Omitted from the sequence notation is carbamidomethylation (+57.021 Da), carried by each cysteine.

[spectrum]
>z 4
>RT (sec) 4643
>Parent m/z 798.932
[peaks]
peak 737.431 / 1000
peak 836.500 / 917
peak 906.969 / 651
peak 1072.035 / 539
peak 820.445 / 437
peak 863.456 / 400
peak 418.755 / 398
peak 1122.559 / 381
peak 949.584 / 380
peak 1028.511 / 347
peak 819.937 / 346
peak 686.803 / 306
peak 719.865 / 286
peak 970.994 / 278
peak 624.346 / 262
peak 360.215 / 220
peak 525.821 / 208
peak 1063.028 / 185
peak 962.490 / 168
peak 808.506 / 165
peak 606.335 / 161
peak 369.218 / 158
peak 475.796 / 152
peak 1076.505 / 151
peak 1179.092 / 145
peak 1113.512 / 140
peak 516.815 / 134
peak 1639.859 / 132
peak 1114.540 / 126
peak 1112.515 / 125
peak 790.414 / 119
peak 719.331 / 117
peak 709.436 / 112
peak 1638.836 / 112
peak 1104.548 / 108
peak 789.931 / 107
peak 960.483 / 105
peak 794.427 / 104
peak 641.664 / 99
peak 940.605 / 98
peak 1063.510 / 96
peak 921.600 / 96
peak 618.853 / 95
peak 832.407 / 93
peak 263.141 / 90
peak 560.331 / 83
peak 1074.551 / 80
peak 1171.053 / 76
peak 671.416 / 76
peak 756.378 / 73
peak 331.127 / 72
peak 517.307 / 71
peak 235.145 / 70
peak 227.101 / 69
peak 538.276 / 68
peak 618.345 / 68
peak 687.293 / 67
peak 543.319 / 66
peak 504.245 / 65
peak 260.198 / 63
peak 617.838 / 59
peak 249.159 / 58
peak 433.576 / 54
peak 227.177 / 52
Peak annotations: 260.20 = y(2) +LK, 671.42 = y(6), 940.61 = y(8) +RI, 819.94 = y(14) 2+, 863.46 = y(15) 2+ +S, 906.97 = y(16) 2+ +S, 970.99 = y(17) 2+ +Q, 1028.51 = y(18) 2+ +D, 1072.04 = y(19) 2+ +S, 1122.56 = y(20) 2+ +T, 1179.09 = y(21) 2+ +L, 624.35 = b(6), 737.43 = b(7) +L, 369.22 = b(7) 2+, 836.50 = b(8) +V, 418.76 = b(8) 2+, 949.58 = b(9) +L, 525.82 = b(10) 2+ +T, 962.49 = y(17)-NH3 2+, 1063.03 = y(19)-H2O 2+, 1063.51 = y(19)-NH3 2+, 606.34 = b(6)-H2O, 360.22 = b(7)-H2O 2+, 516.82 = b(10)-H2O 2+, 517.31 = b(10)-NH3 2+, 560.33 = b(11)-H2O 2+, 617.84 = b(12)-H2O 2+, 618.35 = b(12)-NH3 2+, 709.44 = a(7), 808.51 = a(8), 794.43 = precursor-H2O 4+, 227.10 = internal PE, 227.18 = internal LL, 331.13 = internal SDQ, 820.45 = y(14) 2+ M+1
Best hit: RPTPATLVLTSDQSSPEIDEDRIPNSLLK
Confidence: highly likely
Chemical formula: C137H230N38O49 | Protein: Protein phosphatase 1 regulatory subunit 1A (Ppp1r1a, Q9ERT9) | Precursor neutral mass: 3191.699 Da

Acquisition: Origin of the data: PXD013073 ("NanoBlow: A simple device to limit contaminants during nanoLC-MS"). The sample material stems from Mus musculus. Sample details: material: brain tryptic digest; dose: 100 ng peptide injected. enzyme=trypsin. The peptide ions were fragmented by HCD; the mass spectrometer was Q Exactive.